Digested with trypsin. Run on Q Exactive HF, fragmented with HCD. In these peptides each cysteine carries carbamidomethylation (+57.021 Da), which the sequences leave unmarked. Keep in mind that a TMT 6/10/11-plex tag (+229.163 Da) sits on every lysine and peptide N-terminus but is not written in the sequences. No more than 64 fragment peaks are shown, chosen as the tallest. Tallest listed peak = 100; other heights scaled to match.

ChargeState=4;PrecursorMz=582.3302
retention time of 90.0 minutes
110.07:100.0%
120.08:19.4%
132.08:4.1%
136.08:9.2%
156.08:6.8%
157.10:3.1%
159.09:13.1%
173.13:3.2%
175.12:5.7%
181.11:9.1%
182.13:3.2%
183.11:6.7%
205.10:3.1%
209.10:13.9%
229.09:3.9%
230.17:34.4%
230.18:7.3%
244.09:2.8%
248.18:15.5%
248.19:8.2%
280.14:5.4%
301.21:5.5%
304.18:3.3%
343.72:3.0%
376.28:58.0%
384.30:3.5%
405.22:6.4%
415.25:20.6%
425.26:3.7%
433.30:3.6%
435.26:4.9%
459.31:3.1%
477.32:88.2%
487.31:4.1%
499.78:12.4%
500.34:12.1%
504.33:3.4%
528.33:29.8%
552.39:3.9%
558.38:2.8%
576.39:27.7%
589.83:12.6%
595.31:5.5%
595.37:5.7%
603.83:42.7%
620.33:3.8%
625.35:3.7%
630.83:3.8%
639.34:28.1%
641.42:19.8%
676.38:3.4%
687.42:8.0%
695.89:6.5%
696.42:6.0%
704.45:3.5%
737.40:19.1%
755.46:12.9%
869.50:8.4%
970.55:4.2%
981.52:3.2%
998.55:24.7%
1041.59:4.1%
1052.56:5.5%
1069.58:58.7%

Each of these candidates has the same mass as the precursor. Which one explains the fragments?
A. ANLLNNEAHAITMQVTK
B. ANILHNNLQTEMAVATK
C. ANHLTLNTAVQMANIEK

Best fit: A
Compare the matched b and y ions: 15 for A, 7 for B and 3 for C.

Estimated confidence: 0.99
Peaks accounted for: 110.07 = immonium H, 181.11 = int. AH-CO, 209.10 = int. AH, 229.09 = int. NN, 230.17 = tag ion, 244.09 = int. NE, 280.14 = int. AHA, 301.21 = b1, 343.72 = y4-H2O^2+, 376.28 = y1, 415.25 = b2, 459.31 = y2-H2O, 477.32 = y2, 500.34 = a3, 528.33 = b3, 558.38 = y3-H2O, 576.39 = y3, 595.31 = b9-NH3^2+, 603.83 = b9^2+, 630.83 = b10-NH3^2+, 639.34 = b10^2+, 641.42 = b4, 687.42 = y4-NH3, 695.89 = b11^2+, 704.45 = y4, 737.40 = b12-H2O^2+, 755.46 = b5, 869.50 = b6, 970.55 = a7, 981.52 = b7-NH3, 998.55 = b7, 1041.59 = a8, 1052.56 = b8-NH3, 1069.58 = b8